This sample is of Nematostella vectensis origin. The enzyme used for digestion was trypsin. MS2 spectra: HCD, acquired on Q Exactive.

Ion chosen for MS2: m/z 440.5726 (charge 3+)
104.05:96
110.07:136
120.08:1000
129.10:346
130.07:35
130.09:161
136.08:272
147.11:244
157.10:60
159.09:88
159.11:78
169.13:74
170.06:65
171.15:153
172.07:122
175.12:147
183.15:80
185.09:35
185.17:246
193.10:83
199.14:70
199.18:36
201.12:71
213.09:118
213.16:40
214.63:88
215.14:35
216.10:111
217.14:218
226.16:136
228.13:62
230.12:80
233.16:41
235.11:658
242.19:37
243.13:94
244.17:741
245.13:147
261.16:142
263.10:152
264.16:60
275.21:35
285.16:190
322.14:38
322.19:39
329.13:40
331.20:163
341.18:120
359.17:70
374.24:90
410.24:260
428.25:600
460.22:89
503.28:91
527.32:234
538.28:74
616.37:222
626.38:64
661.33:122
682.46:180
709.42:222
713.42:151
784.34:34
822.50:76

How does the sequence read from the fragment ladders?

From precursor m/z 440.5726 and charge 3+, the neutral mass comes to 1318.696 Da.

Reading the y ions from the C-terminus, with water plus a proton (19.018) as the start:
y1 147.11: +128.09 = K
y2 244.17: +97.06 = P
y3 331.20: +87.03 = S
y4 428.25: +97.05 = P
y5 527.32: +99.07 = V
y6 626.38: +99.06 = V
y7 713.42: +87.04 = S
Gap between the last y ion and the whole peptide (MH+): 606.28 = a gap (residues unknown)

b series (read from the N-terminus; start 1.007, a proton):
b2 245.13: +244.12 = a gap consistent with F + P, or L/I + M
b3 359.17: +114.04 = N
b4 460.22: +101.05 = T

The complement of y 713.42 lies 147.07 from b 460.22: F

That gives <244.12>NTFSVVPSPK; these steps do not settle the rest.

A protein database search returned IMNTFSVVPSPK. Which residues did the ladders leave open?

244.12: IM, 244.125 by calculation
The whole peptide comes to 1318.696 Da, against 1318.696 measured.

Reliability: 0.99
Assigned peaks: 104.05 -> Imm-M | 120.08 -> Imm-F | 129.10 -> y1-H2O | 130.09 -> y1-NH3 | 147.11 -> y1 | 157.10 -> y3-H2O 2+ | 171.15 -> internal VV-CO | 185.09 -> internal PS | 199.14 -> internal VV | 214.63 -> y4 2+ | 216.10 -> internal NT | 217.14 -> a2 | 226.16 -> y2-H2O | 235.11 -> internal FS | 244.17 -> y2 | 245.13 -> b2 | 264.16 -> y5 2+ | 331.20 -> y3 | 359.17 -> b3 | 410.24 -> y4-H2O | 428.25 -> y4 | 460.22 -> b4 | 527.32 -> y5 | 626.38 -> y6 | 713.42 -> y7